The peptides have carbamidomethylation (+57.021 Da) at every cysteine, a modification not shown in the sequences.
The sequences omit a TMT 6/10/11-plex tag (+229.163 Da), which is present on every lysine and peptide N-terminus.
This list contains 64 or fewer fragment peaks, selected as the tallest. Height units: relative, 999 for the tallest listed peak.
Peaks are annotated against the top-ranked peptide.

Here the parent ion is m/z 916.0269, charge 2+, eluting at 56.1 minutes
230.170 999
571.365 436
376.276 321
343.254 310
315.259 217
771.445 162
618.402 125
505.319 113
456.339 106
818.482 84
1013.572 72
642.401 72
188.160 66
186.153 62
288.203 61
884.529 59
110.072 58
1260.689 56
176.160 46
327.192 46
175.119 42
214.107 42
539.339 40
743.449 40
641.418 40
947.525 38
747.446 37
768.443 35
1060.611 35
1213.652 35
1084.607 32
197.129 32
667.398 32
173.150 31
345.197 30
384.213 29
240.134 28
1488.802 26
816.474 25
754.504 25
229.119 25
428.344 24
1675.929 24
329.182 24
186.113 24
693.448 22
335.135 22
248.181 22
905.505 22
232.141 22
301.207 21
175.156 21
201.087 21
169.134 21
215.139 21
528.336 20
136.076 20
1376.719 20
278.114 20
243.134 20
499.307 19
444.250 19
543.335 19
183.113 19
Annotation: 376.276: y1 +K, 505.319: y2 +E, 618.402: y3 +L, 747.446: y4 +E, 818.482: y5 +A, 947.525: y6 +E, 1060.611: y7 +L, 1260.689: y9 +AE, 1488.802: y11 +LD, 343.254: b1 +I, 456.339: b2 +L, 571.365: b3 +D, 642.401: b4 +A, 771.445: b5 +E, 884.529: b6 +L, 1013.572: b7 +E, 1084.607: b8 +A, 1213.652: b9 +E, 315.259: a1, 428.344: a2, 743.449: a5, 201.087: internal-AE, 215.139: internal-EL-CO, 229.119: internal-LD, 243.134: internal-EL, 230.170: whole tag
First choice: ILDAELEAELEK, very strong
Formula: C76[13C]8H141N15[15N]2O27 | Matched intensity: 75% | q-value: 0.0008 | Protein match: Charged multivesicular body protein 7 (Chmp7, Q8R1T1) | Residues: 417-428 | Measured neutral mass: 1830.039 Da | Order not fixed by the main ion series: none

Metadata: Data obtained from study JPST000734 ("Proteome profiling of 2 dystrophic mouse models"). Species sampled: Mus musculus. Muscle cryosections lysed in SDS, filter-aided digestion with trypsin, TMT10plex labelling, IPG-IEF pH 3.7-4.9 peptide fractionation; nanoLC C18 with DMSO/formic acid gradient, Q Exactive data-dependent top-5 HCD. Conditions of this sample: strain: C57BL/6 background; material: tibialis anterior muscle; health: mixed: healthy and Duchenne muscular dystrophy models; time: 80 weeks of age; multiplexed genotypes: wild type, mdx, mdx52 (3 mice each); fraction: IEF fraction 15. Peptides were produced with trypsin as the protease. The spectra come from Q Exactive, and fragmentation was by HCD.